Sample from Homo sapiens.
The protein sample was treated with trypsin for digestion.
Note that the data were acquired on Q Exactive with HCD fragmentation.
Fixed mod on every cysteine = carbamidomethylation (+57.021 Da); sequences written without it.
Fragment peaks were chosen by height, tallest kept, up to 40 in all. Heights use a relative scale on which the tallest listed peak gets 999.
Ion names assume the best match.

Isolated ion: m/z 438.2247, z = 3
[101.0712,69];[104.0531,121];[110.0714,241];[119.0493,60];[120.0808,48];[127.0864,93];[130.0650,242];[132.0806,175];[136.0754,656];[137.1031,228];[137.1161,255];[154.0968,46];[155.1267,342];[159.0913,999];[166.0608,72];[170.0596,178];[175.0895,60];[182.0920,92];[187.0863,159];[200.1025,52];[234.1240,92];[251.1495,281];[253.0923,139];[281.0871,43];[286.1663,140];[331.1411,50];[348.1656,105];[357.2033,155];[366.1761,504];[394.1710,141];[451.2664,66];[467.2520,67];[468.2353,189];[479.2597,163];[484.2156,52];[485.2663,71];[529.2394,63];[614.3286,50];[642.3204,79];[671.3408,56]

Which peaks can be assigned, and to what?
155.1267 (y1 +K(+8.01)) | 286.1663 (y2 +M) | 357.2033 (y3 +A) | 485.2663 (y4 +Q) | 671.3408 (y5 +W) | 251.1495 (b2 +LH) | 366.1761 (b3 +D) | 479.2597 (b4 +L) | 642.3204 (b5 +Y) | 137.1161 (y1-H2O) | 467.2520 (y4-H2O) | 468.2353 (y4-NH3) | 348.1656 (b3-H2O) | 451.2664 (a4) | 614.3286 (a5) | 200.1025 (int QA) | 253.0923 (int HD) | 331.1411 (int QAM) | 529.2394 (int HDLY) | 101.0712 (imm Q) | 104.0531 (imm M) | 110.0714 (imm H) | 136.0754 (imm Y) | 159.0913 (imm W)

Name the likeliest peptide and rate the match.
LHDLYWQAMK(+8.01)
Conf.: 99%

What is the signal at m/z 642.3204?
The signal at m/z 642.3204 corresponds to b5, namely the first 5 residues (LHDLY), charge 1+.

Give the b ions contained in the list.
b2, b3, b4 and b5.

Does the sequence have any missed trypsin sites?
There are none.